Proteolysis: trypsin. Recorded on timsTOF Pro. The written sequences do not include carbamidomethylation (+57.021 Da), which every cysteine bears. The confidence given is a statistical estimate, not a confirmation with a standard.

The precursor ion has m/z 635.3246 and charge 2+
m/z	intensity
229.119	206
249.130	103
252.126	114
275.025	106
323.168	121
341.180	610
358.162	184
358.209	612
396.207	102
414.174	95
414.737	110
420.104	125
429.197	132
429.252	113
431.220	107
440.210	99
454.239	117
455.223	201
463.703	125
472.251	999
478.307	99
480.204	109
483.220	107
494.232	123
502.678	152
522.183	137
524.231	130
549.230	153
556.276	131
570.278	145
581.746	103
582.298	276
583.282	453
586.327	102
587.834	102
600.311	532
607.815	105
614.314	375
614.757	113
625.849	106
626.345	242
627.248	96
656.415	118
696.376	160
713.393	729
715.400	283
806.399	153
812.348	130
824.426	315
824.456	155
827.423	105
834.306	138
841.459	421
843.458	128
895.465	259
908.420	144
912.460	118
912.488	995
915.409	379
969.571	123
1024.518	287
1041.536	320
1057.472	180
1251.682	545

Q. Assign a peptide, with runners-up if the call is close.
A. DLEAQIQNPNK
Match confidence: near certain, 99%
Could also be: none in contention

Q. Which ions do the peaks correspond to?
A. y3 at 358.21; y4 at 472.25; y5 at 600.31; y6 at 713.39; y7 at 841.46; y8 at 912.49; y9 at 1041.54; b2 at 229.12; b3 at 358.16; b4 at 429.20; y3-NH3 at 341.18; y4-H2O at 454.24; y4-NH3 at 455.22; y5-NH3 at 583.28; y6-NH3 at 696.38; y7-NH3 at 824.43; y8-NH3 at 895.47; y9-NH3 at 1024.52

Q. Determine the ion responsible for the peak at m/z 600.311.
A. The signal at m/z 600.311 corresponds to y5, namely the last 5 residues (QNPNK), charge 1+.

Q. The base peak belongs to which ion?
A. You are looking at y4 at m/z 472.251, which corresponds to the last 4 residues (NPNK), charge 1+.

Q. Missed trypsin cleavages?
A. Missed cleavages: none.